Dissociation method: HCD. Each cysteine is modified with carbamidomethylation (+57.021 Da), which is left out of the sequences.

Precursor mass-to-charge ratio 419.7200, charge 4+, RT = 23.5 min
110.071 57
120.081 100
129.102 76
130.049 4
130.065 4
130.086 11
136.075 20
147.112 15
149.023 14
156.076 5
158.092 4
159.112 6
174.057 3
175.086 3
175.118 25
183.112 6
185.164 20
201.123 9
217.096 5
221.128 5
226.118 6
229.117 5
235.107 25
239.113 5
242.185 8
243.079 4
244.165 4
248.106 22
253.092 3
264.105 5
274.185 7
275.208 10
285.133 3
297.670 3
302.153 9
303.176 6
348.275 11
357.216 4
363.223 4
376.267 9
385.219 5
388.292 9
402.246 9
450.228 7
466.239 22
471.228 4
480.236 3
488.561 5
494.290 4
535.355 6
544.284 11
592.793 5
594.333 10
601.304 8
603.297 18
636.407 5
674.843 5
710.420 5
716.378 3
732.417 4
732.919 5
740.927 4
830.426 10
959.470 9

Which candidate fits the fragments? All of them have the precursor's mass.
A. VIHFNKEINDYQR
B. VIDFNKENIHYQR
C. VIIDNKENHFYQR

B, i.e. VIDFNKENIHYQR.

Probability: 99%
Peak assignments: 110.07 is imm(H), 120.08 is imm(F), 136.08 is imm(Y), 158.09 is y1-NH3, 175.12 is y1, 185.16 is a2, 201.12 is internal-ID-CO, 229.12 is internal-ID, 302.15 is y4(2+), 303.18 is y2, 450.23 is y10(3+), 466.24 is y3, 471.23 is y7-H2O(2+), 480.24 is y7(2+), 544.28 is y8(2+), 592.79 is y9-NH3(2+), 601.30 is y9(2+), 603.30 is y4, 674.84 is y10(2+), 716.38 is y5, 830.43 is y6, 959.47 is y7